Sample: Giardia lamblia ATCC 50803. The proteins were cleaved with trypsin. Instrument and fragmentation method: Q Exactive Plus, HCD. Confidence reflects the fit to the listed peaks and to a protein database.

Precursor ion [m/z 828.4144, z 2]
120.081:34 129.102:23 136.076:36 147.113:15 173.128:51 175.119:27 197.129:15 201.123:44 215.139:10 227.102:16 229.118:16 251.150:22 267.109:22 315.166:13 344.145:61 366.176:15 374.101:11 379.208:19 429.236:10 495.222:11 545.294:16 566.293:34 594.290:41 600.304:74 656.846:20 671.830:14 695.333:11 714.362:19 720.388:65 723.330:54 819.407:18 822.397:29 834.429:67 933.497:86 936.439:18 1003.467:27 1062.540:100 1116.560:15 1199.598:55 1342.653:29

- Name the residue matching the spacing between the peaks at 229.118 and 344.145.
  Gap 115.027: aspartate (D), residue mass 115.027.

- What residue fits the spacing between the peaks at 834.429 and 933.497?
  Between the peaks lies a gap of 99.068, matching valine (V), for which the residue mass is 99.068.

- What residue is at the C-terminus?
  It is arginine (R).

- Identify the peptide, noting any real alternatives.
  VEDLHEVNPMLGFR (99%)

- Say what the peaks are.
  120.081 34 F immonium
129.102 23 none
136.076 36 none
147.113 15 none
173.128 51 none
175.119 27 y1
197.129 15 none
201.123 44 a2
215.139 10 none
227.102 16 none
229.118 16 b2
251.150 22 internal-LH
267.109 22 internal-HE
315.166 13 none
344.145 61 b3
366.176 15 internal-DLH
374.101 11 none
379.208 19 y3
429.236 10 none
495.222 11 internal-EDLH
545.294 16 none
566.293 34 a5
594.290 41 b5
600.304 74 y10++
656.846 20 y11++
671.830 14 none
695.333 11 a6
714.362 19 y12++
720.388 65 y6
723.330 54 b6
819.407 18 p-H2O++
822.397 29 b7
834.429 67 y7
933.497 86 y8
936.439 18 b8
1003.467 27 none
1062.540 100 y9
1116.560 15 none
1199.598 55 y10
1342.653 29 none

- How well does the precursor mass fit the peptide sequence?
  The expected m/z is 828.4141, making the error +0.3 ppm.

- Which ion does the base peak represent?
  The identity of the m/z 1062.540 peak is y9: the last 9 residues (EVNPMLGFR), charge 1+.